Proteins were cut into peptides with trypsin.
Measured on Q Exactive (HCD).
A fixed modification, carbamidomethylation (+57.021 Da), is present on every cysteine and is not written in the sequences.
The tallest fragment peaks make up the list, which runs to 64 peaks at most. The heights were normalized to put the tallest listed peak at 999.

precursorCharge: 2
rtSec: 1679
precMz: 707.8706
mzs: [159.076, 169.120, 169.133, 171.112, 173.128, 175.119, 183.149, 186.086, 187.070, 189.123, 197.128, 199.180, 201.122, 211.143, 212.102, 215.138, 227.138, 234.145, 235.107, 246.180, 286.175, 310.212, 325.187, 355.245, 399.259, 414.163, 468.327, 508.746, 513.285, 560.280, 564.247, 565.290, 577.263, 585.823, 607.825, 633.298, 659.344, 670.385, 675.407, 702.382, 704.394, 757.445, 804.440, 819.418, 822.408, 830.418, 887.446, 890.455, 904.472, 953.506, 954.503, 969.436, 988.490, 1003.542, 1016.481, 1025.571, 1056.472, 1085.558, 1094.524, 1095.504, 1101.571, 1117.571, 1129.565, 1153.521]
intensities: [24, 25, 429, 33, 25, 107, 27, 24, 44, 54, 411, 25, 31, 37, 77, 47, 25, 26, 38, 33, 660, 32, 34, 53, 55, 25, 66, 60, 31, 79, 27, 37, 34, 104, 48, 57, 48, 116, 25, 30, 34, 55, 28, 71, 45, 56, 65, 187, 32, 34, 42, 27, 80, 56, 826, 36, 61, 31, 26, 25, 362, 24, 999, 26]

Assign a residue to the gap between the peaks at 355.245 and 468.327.
Gap: 113.082 | Match: leucine or isoleucine (L/I) | Residue mass: 113.084

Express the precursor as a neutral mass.
Neutral mass: 1413.727 Da; formula: (m/z − 1.00728) × 2.

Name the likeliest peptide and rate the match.
RVVISDCGELPVA
Confidence: secure

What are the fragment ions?
internal GE-CO (159.076), internal PV-CO (169.133), y2-H2O (171.112), internal IS-CO (173.128), internal LP-CO (183.149), internal GE (187.070), y2 (189.123), internal PV (197.128), internal IS (201.122), internal LP (211.143), y3 (286.175), internal LPV (310.212), b3 (355.245), y4 (399.259), b4 (468.327), b9++ (508.746), b10++ (565.290), b6 (670.385), b7 (830.418), b8 (887.446), a9 (988.490), b9 (1016.481), a10 (1101.571), b10 (1129.565)

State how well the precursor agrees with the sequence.
m/z calculated: 707.8716. Resulting error: -1.4 ppm.

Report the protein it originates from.
Peptidyl-prolyl cis-trans isomerase (LOC104239696, A0A1U7XKX3, Nicotiana sylvestris), residues 236 to 248 (other genes whose proteins hold it: 4).

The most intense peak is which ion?
That peak, m/z 1129.565, is b10: the first 10 residues (RVVISDCGEL), charge 1+.